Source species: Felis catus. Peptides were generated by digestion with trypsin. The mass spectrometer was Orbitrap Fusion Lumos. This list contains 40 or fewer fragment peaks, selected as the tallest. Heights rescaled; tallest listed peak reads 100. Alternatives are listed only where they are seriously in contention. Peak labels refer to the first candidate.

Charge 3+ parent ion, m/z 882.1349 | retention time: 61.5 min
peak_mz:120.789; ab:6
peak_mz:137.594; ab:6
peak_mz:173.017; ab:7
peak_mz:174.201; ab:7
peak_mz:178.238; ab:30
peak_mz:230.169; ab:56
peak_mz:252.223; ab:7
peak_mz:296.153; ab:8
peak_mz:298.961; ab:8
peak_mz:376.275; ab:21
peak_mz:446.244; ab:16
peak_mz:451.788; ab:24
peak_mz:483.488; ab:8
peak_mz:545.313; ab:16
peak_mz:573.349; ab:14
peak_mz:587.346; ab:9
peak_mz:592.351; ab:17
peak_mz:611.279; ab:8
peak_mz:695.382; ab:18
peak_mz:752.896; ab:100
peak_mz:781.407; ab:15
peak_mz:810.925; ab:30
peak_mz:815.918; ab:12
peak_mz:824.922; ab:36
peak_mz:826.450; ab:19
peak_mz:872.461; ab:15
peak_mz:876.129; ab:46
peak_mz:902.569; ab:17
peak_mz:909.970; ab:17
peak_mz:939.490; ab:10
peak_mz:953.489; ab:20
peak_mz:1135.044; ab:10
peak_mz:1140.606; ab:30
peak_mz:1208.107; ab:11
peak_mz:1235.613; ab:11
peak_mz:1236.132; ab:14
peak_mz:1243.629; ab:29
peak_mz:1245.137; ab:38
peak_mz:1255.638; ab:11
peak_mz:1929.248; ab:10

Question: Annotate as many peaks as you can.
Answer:
230.169: intact tag
376.275: y_1
446.244: b_2
451.788: b_4++
545.313: b_3
587.346: b_7++
592.351: y_3
695.382: b_9++
752.896: b_10++
781.407: b_11++
815.918: b_12-H2O++
824.922: b_12++
826.450: y_5
872.461: b_13-H2O++
876.129: parent-H2O+++
902.569: b_4
909.970: b_14++
953.489: b_15++
1140.606: y_9
1255.638: y_10

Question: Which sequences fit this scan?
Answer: [+229.1629]-SEVK[+229.1629]PSSSEDGSLGSFSEK[+229.1629]
Confidence: very strong, 99%
Close rivals: none

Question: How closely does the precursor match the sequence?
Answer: With a calculated m/z of 882.1355, the error comes to -0.7 ppm.

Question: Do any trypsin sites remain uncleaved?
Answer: No site was missed.

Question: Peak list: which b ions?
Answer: b2, b3, b4, b7, b9, b10, b11, b12, b14 and b15.